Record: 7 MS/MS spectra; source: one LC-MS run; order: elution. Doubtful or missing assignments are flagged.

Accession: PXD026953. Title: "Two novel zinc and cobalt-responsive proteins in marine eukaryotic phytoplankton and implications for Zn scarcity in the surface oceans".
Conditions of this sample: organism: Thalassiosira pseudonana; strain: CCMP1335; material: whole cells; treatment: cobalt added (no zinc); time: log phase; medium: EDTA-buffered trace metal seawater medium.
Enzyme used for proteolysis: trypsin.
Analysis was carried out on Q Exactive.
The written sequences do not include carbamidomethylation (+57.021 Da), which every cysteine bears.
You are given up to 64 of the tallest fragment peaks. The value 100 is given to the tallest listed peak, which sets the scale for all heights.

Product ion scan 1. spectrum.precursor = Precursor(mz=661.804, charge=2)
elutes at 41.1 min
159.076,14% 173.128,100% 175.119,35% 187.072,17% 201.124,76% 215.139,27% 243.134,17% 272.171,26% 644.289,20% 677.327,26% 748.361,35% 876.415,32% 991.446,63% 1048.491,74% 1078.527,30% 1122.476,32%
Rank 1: SLMDGAAAEQSSR
Est. probability: 99%
Runners-up: none
Molecular formula: C51H87N17O22S
Fragment assignments:
175.12 → y1+
677.33 → y6+
748.36 → y7+
876.42 → y9+
991.45 → y10+
1122.48 → y11+
201.12 → b2+
173.13 → a2+

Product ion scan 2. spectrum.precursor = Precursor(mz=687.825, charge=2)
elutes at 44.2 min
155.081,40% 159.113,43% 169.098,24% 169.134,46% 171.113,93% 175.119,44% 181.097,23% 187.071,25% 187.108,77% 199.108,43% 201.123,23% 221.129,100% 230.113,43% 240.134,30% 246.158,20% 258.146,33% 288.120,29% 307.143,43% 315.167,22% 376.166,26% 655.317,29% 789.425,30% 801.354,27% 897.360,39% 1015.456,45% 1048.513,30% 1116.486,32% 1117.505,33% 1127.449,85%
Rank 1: VSATDVEEHVCK at M+1
Est. probability: 90%
Runners-up: none
Molecular formula: C56H92N16O22S
Fragment assignments:
307.14 → y2+
801.35 → y6+
1015.46 → y8+
1116.49 → y9+
187.11 → b2+
258.15 → b3+
169.10 → b2-H2O+
240.13 → b3-H2O+
159.11 → a2+
288.12 → internal ATD

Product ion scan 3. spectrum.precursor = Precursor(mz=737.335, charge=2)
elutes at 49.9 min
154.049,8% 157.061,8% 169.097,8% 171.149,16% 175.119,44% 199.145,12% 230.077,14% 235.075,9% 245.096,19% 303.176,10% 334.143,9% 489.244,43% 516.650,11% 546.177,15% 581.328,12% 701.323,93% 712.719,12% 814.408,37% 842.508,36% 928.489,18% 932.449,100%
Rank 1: NDDNSIIPDGEQR at M+1
Est. probability: 99%
Runners-up: none
Molecular formula: C58H93N19O26
Fragment assignments:
175.12 → y1+
303.18 → y2+
489.24 → y4+
701.32 → y6+
814.41 → y7+
230.08 → b2+
546.18 → b5+

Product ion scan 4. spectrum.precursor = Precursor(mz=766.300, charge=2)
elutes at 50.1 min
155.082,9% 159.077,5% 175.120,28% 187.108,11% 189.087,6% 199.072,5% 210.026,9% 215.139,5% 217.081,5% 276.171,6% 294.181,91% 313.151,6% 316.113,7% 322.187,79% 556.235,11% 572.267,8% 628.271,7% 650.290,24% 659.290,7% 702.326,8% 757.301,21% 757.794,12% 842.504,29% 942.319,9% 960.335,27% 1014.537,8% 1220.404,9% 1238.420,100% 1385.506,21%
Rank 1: ESGQGYSNDYDFK + a sodium ion in place of a proton (+21.982 Da) (site open)
Est. probability: 35%
Runners-up: none
Fragment assignments:
294.18 → y2+
572.27 → y4+
217.08 → b2+
960.34 → b9+
1238.42 → b11+
1385.51 → b12+
276.17 → y2-H2O+
199.07 → b2-H2O+
942.32 → b9-H2O+
1220.40 → b11-H2O+
189.09 → a2+
757.30 → precursor-H2O++
757.79 → precursor-NH3++

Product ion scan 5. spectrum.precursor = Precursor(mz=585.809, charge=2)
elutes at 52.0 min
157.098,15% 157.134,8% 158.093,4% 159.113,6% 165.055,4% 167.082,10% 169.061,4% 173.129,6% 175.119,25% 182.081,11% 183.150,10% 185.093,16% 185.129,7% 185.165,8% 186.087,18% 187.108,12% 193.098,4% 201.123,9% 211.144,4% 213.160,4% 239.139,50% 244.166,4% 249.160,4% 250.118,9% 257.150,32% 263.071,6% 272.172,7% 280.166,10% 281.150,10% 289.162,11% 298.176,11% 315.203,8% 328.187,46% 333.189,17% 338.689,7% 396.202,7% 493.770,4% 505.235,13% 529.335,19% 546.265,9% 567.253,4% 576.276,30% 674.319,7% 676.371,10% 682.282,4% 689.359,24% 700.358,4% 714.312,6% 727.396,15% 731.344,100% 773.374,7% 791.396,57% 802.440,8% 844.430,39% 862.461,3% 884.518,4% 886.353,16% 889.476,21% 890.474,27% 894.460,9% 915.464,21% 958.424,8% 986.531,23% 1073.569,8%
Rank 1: PSPSLLAGDTGR
Est. probability: 99%
Runners-up: none
Molecular formula: C49H83N15O18
Fragment assignments:
175.12 → y1+
333.19 → y3+
505.24 → y5+
576.28 → y6+
689.36 → y7+
802.44 → y8+
889.48 → y9+
986.53 → y10+
493.77 → y10++
1073.57 → y11+
185.09 → b2+
158.09 → y1-NH3+
167.08 → b2-H2O+
157.10 → a2+
280.17 → internal PSL-H2O
298.18 → internal PSL

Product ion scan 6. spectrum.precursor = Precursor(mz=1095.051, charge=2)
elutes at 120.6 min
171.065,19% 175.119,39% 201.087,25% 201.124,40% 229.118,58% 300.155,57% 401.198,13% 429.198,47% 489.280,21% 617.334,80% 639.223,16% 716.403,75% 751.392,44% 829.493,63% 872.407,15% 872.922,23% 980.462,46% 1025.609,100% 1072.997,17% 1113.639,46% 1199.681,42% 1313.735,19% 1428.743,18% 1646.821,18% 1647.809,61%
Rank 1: SLDEIWM[Oxidation]N[Deamidated]SAPVIVQGGSLR
Est. probability: 75%
Runners-up: SLDEIWM[Oxidation]NSAPVIVQGGSLR at M+1, 10%
The 1 Da shift has two readings: isotope or deamidation.
Fragment assignments, assuming the first:
175.12 → y1+
489.28 → y5+
617.33 → y6+
716.40 → y7+
829.49 → y8+
1025.61 → y10+
201.12 → b2+
1428.74 → y14-NH3+
229.12 → internal LD

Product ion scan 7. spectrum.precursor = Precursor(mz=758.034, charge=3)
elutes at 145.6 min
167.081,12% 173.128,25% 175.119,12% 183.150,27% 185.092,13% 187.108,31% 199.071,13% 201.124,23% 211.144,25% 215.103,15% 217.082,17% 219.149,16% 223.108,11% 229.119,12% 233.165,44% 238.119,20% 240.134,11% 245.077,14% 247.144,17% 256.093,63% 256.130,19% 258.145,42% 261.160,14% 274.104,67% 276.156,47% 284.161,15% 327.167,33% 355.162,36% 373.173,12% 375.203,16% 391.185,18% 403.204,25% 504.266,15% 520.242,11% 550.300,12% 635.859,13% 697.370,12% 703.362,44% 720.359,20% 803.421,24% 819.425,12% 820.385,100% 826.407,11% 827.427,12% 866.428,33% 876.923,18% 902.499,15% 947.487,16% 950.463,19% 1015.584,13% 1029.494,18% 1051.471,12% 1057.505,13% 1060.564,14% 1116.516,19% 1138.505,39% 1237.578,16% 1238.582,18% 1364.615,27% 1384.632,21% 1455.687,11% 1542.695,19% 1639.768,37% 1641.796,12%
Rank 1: not identified